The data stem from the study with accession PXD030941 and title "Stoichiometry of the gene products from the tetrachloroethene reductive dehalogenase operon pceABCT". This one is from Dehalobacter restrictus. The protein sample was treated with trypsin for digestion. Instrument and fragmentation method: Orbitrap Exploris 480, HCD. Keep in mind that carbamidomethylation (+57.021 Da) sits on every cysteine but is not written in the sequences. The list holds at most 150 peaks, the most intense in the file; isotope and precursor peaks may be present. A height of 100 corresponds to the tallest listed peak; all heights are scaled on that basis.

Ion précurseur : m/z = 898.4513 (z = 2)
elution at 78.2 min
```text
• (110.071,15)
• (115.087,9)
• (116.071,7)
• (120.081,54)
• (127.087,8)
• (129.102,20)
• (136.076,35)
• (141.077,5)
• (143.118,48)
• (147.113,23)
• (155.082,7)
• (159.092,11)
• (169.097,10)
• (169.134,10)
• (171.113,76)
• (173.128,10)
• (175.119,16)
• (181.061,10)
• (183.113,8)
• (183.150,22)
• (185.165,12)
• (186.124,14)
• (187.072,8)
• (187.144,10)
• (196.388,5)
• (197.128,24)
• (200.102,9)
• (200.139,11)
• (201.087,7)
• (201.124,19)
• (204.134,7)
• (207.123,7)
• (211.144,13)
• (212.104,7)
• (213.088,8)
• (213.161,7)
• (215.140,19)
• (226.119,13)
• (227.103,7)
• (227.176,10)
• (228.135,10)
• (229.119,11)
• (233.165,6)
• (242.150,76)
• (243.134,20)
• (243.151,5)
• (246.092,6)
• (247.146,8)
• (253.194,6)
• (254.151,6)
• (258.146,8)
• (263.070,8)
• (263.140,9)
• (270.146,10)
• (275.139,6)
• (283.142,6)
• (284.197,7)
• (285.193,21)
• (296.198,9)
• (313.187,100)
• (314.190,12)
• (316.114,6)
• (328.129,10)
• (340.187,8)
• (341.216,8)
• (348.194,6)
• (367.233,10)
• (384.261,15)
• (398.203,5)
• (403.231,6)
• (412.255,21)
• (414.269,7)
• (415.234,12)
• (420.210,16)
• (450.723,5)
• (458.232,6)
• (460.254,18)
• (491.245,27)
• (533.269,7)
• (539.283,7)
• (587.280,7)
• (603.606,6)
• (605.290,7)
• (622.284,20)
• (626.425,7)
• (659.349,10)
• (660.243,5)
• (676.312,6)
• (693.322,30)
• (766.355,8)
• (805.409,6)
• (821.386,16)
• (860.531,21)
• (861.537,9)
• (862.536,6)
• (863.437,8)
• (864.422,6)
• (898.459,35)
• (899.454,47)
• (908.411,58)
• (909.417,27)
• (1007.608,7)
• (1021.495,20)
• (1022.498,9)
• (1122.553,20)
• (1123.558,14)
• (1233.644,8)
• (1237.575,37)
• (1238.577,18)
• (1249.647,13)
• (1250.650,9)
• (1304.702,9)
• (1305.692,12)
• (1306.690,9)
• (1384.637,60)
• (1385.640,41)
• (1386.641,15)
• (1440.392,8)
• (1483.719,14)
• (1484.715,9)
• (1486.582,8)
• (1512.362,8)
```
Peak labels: 147.113 = y1 +K, 420.210 = y4 +SGE, 491.245 = y5 +A, 622.284 = y6 +M, 693.322 = y7 +A, 821.386 = y8 +Q, 908.411 = y9 +S, 1021.495 = y10 +I, 1122.553 = y11 +T, 1237.575 = y12 +D, 1384.637 = y13 +F, 1483.719 = y14 +V, 171.113 = b2 +AV, 242.150 = b3 +A, 313.187 = b4 +A, 412.255 = b5 +V, 129.102 = y1-H2O, 258.146 = y2-H2O, 143.118 = a2, 285.193 = a4, 384.261 = a5, 173.128 = internal IS-CO, 183.113 = internal IS-H2O, 187.072 = internal GE, 187.144 = internal TI-CO, 197.128 = internal TI-H2O, 200.102 = internal QA, 201.124 = internal IS, 215.140 = internal TI, 247.146 = internal VF, 341.216 = internal VAAV, 120.081 = F immonium, 243.151 = b3 iso1, 314.190 = b4 iso1, 909.417 = y9 iso1, 1022.498 = y10 iso1, 1123.558 = y11 iso1, 1238.577 = y12 iso1, 1385.640 = y13 iso1, 1386.641 = y13 iso2, 1484.715 = y14 iso1
Possible peptides:
1) AVAAVFDTISQAMASGEK	99%
Mods: none
Share of listed intensity explained: 56%
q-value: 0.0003
Protein match: Integration host factor subunit alpha (GQ588_01185, A0A857DEZ4)
Protein positions: 24-41
Order not fixed by the main ion series: A1-V2, S15-E17